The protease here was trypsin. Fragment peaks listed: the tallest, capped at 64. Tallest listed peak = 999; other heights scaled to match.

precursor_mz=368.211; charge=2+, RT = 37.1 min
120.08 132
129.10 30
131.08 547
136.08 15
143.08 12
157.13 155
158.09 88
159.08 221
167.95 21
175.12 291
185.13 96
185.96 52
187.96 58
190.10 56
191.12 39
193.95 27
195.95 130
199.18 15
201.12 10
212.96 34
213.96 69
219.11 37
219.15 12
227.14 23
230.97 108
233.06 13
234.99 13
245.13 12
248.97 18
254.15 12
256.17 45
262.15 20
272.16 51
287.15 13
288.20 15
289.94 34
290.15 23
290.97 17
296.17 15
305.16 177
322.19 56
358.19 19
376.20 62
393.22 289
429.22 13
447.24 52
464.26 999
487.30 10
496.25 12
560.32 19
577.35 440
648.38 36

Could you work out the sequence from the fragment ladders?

The precursor appears at m/z 368.211 with charge 2+; its neutral mass is 734.407 Da.

From the C-terminus, the y series, with water plus one proton (19.018) as its origin:
y1 175.12: +156.10 = R
y2 322.19: +147.07 = F
y3 393.22: +71.03 = A
y4 464.26: +71.04 = A
y5 577.35: +113.09 = L/I
y6 648.38: +71.03 = A
Interval from the last y ion to the full peptide (MH+): 87.03 = S

b ions in order from the N-terminus, measured from a proton (1.007):
b2 159.08: +158.07 = a gap, perhaps A + S, or G + T
b3 272.16: +113.08 = L/I

Matched to SAIAAFR, 734.408 Da calc. The ladders do not distinguish L from I.

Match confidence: 99%
Interpreted peaks: 120.08 [Imm-F], 131.08 [a2], 143.08 [int(AA)], 157.13 [int(AI-CO)], 158.09 [y1-NH3], 159.08 [b2], 175.12 [y1], 185.13 [int(AI)], 191.12 [int(AF-CO)], 219.11 [int(AF)], 254.15 [b3-H2O], 256.17 [int(AIA)], 272.16 [b3], 290.15 [int(AAF)], 305.16 [y2-NH3], 322.19 [y2], 376.20 [y3-NH3], 393.22 [y3], 447.24 [y4-NH3], 464.26 [y4], 560.32 [y5-NH3], 577.35 [y5], 648.38 [y6]